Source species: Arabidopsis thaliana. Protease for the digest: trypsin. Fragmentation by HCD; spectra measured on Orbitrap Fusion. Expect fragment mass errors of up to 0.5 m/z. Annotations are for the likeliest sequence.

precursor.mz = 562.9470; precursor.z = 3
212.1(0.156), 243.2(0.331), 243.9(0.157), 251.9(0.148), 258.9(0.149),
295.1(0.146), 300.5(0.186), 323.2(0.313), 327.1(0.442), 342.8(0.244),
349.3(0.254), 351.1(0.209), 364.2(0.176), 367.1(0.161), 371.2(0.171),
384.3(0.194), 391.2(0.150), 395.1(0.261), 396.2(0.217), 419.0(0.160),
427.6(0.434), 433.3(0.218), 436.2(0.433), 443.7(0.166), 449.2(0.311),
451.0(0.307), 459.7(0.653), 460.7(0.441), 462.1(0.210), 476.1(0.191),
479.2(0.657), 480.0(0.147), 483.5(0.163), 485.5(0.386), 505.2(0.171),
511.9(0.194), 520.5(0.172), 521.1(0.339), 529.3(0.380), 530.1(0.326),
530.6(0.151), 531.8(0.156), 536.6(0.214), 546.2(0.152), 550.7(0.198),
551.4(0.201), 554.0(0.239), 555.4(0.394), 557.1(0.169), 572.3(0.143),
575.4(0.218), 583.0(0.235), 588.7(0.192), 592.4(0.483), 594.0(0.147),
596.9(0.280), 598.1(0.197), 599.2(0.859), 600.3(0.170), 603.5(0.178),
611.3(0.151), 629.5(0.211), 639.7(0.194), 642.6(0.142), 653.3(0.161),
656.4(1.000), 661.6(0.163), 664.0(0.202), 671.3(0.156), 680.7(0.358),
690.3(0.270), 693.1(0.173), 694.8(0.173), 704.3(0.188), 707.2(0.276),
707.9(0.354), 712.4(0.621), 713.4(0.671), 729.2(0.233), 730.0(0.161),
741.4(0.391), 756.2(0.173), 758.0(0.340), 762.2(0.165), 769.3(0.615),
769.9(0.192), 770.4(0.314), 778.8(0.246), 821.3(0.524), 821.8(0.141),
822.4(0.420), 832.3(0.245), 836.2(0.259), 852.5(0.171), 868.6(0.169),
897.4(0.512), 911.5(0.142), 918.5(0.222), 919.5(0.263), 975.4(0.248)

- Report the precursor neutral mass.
  Applying (m/z − 1.00728) × 3 yields 1685.819 Da.

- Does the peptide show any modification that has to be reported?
  Yes, the peptide is modified: oxidation on M14.

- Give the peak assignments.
  b4 323.2
y3 351.1
b5 436.2
y8²⁺ 459.7
y4 479.2
y4 iso1 480.0
precursor-H2O³⁺ 557.1
y5 592.4
b6 599.2
b6 iso1 600.3
y6 707.2
b7 712.4
b8 769.3
y7 821.3
y8 918.5
y9 975.4

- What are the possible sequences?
  GGHALYLGPNDIQM(ox)GK
Chance of being right: 0.99

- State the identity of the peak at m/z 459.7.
  Assignment for m/z 459.7: y8²⁺, i.e. the last 8 residues (PNDIQMGK), charge 2+.

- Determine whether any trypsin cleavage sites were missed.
  Missed sites: 0.

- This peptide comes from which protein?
  Ornithine transcarbamylase, chloroplastic (OTC, O50039), residues 138 to 153 (not unique: other genes encoding it, 2).

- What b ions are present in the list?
  b4, b5, b6, b7 and b8.